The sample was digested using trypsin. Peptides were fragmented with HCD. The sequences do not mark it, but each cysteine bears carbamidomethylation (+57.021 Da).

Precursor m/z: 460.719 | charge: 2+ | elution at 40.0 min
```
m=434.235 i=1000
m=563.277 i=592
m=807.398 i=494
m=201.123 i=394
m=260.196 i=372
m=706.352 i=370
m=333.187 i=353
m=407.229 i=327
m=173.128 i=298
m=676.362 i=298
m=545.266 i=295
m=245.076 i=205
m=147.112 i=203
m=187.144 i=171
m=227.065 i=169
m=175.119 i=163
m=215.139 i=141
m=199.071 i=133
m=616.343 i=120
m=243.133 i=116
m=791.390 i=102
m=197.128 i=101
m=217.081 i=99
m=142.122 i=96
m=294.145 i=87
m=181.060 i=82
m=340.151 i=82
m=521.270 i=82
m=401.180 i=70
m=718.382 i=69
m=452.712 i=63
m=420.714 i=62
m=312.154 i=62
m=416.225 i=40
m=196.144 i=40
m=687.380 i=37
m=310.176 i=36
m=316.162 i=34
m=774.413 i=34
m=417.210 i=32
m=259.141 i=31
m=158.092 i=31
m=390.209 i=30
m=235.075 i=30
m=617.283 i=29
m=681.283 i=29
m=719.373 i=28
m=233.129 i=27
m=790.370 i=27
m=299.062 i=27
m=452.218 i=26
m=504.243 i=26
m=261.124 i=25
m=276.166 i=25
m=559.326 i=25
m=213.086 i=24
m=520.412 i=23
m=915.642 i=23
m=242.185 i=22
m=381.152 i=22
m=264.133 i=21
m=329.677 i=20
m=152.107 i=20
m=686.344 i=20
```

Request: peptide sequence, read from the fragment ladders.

In neutral form, the 2+ precursor at m/z 460.719 has a mass of 919.423 Da.

The y ions, taken from the C-terminus, build up from water plus a proton (19.018):
y1 175.119: +156.101 = R
y2 276.166: +101.047 = T
y3 333.187: +57.021 = G
y4 434.235: +101.048 = T
y5 563.277: +129.042 = E
y6 676.362: +113.085 = L/I
y7 791.390: +115.028 = D
Step from the final y ion to the whole peptide (MH+): 129.04 = E

Matched peptide: EDLETGTR. Calculated mass: 919.425 Da. Telling L from I takes more than these masses.

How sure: 99%
Assignments: y1-17 at 158.092 | y1 at 175.119 | a2 at 217.081 | b2-18 at 227.065 | internal LE at 243.133 | b2 at 245.076 | y2-17 at 259.141 | y2 at 276.166 | y3-17 at 316.162 | y6-18^2+ at 329.677 | y3 at 333.187 | b3-18 at 340.151 | y4-18 at 416.225 | y4-17 at 417.210 | y4 at 434.235 | y5-18 at 545.266 | y5 at 563.277 | y6 at 676.362 | y7 at 791.390
Another precursor seems to contribute: ITGQNPYK [z=2] - y1 at 147.112 | b2 at 215.139 | y2 at 310.176 | y3 at 407.229 | y4 at 521.270 | y6 at 706.352 | y7 at 807.398